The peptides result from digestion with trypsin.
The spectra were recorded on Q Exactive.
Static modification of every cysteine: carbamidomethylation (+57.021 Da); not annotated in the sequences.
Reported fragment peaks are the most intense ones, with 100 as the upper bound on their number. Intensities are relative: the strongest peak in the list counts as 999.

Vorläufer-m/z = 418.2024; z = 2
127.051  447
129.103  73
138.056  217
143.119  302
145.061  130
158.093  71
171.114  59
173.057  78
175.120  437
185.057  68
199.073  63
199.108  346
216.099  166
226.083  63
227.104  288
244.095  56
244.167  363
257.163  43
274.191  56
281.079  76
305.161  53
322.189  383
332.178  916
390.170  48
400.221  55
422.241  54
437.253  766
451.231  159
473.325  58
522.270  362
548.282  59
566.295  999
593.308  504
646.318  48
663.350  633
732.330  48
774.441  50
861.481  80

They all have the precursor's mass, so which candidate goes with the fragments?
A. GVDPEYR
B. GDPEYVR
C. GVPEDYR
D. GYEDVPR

GDPEYVR, listed as B.

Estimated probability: 99%
Ion assignments:
145.061	a2
158.093	y1-17
173.057	b2
175.120	y1
199.108	PE-28 internal
227.104	PE internal
257.163	y2-17
274.191	y2
332.178	y5^2+
390.170	PEY internal
437.253	y3
548.282	y4-18
566.295	y4
646.318	y5-17
663.350	y5